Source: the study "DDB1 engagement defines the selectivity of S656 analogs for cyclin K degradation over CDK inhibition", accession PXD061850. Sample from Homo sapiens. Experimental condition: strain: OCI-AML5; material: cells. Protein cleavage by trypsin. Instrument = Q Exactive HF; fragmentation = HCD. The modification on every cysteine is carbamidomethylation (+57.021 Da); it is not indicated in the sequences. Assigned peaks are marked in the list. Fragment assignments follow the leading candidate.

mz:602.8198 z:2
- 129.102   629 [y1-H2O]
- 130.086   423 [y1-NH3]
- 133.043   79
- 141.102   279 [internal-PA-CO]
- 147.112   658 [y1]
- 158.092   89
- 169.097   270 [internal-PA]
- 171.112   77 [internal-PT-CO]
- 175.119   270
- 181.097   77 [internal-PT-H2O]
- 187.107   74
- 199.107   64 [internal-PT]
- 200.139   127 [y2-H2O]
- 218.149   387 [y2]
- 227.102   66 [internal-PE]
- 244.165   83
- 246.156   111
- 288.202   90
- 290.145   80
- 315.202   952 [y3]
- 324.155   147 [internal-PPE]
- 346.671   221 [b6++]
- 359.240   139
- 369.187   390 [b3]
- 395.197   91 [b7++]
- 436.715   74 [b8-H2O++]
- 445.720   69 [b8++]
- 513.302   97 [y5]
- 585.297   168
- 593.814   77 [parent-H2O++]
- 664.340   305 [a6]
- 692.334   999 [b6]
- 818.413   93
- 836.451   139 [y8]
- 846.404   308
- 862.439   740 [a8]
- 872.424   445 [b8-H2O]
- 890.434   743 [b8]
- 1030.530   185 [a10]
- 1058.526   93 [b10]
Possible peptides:
* [+26.0157]-EGRPPEPTPAK (confidence 0.80)
Measured neutral mass: 1203.625 Da